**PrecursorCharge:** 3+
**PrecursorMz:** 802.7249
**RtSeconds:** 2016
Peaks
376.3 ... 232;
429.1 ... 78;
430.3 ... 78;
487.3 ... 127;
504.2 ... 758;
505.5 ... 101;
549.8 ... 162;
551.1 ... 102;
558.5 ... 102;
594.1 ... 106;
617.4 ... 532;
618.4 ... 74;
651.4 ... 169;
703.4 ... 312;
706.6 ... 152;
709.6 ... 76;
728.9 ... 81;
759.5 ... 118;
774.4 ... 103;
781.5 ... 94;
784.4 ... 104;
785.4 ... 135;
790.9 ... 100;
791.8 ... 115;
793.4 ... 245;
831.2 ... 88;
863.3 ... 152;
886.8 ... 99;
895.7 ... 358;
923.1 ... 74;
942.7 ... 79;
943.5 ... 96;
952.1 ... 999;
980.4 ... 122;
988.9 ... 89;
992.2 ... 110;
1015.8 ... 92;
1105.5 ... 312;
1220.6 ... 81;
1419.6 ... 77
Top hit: NMALDM(ox)GNEIDAQNQQIQK(tmt)
Assignment confidence: 80%
Other contenders: NM(ox)ALDMGNEIDAQNQQIQK(tmt), probability 20%
Protein: Synaptosomal-associated protein 23 (Snap23, O09044); Protein positions: 167-185
Annotated peaks, assuming the first: 376.3 y1; 504.2 y2; 617.4 y3; 558.5 y7²⁺; 594.1 y8²⁺; 651.4 y9²⁺; 988.9 y15²⁺; 430.3 b4; 863.3 b8; 992.2 b9; 1105.5 b10; 1220.6 b11; 1419.6 b13; 831.2 b15²⁺; 895.7 b16²⁺; 952.1 b17²⁺; 1015.8 b18²⁺; 487.3 y2-NH3; 618.4 y3 13C

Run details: Species in the dataset: Homo sapiens and Mus musculus. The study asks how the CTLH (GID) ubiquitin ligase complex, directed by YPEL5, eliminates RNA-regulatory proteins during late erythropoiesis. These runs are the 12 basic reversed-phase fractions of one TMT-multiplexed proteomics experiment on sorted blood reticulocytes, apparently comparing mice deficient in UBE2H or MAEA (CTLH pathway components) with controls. Experimental condition: material: sorted blood reticulocytes; method: TMT multiplexed, SPS-MS3 with FAIMS; fraction: BPRP fraction 06. Proteins were proteolysed with trypsin. Method used for fragmentation: CID. The fragment scans are low resolution (about ±0.5 m/z).